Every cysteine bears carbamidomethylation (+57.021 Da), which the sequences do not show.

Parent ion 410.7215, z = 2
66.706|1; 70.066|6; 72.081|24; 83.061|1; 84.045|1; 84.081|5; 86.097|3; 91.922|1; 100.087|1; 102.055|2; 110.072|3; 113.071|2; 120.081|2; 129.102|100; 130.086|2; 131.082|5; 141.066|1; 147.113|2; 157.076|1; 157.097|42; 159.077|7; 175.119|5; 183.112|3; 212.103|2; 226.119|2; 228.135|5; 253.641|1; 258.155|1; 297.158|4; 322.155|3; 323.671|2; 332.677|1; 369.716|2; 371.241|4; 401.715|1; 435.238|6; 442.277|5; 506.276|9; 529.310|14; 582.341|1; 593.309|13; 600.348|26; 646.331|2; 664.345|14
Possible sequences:
1. GVASALM(+15.99)R | very strong, 99%
Theoretical neutral mass: 819.4273 Da
Matched intensity: 88%
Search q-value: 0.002
Precursor neutral mass: 819.428 Da
Residues the ladder does not order: G1-V2
Labelled peaks: {"175.12": "y1 +R", "322.16": "y2 +M(+15.99)", "435.24": "y3 +L", "506.28": "y4 +A", "253.64": "y4 2+", "593.31": "y5 +S", "297.16": "y5 2+", "664.35": "y6 +A", "332.68": "y6 2+", "157.10": "b2 +GV", "228.14": "b3 +A", "258.16": "y2-CH4SO", "371.24": "y3-CH4SO", "442.28": "y4-CH4SO", "529.31": "y5-CH4SO", "600.35": "y6-CH4SO", "323.67": "y6-H2O 2+", "129.10": "a2", "401.72": "prec-H2O 2+", "131.08": "internal AS-CO", "141.07": "internal AS-H2O", "159.08": "internal AS", "72.08": "immonium V", "86.10": "immonium L/I"}

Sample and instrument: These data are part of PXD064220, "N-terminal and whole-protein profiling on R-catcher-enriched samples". Recorded for this sample: organism: Homo sapiens; material: cell line lysate, R-catcher-enriched proteins; treatment: R-catcher pull-down (N-terminal arginylation binder); extract: whole-protein tryptic digest, high-pH RPLC fractionated; fraction: high-pH fraction 08. Proteins were proteolysed with trypsin. Instrument = Q Exactive; fragmentation = HCD.